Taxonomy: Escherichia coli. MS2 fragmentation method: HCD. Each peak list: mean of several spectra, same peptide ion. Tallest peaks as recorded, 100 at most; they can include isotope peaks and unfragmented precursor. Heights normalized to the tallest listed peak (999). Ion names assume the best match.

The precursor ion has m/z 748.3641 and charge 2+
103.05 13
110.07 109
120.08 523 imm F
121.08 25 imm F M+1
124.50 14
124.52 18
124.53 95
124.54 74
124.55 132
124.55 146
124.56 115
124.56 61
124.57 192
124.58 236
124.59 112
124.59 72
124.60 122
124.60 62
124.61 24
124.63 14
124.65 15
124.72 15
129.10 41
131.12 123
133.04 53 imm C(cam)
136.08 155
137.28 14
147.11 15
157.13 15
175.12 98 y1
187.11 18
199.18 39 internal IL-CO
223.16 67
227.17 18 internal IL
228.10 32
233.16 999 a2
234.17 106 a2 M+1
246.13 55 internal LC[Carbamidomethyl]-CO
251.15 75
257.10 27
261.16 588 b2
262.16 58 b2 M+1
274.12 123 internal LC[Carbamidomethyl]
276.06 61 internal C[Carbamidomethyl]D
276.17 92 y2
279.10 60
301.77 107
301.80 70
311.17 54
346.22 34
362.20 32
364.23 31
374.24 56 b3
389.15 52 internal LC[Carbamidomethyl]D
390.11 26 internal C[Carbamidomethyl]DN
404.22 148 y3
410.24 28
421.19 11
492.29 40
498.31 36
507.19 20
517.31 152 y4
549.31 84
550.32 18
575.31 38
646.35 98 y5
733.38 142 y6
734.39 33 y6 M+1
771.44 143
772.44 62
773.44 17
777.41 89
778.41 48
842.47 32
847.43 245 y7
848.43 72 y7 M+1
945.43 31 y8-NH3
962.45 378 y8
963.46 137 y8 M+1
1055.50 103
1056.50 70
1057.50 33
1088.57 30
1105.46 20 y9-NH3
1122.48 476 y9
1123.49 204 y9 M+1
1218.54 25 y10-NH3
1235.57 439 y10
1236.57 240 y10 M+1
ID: FILC[Carbamidomethyl]DNSEIQTR - secure
Elemental formula: C63H102N18O22S | Matched intensity: 62% | Protein's organism: Escherichia coli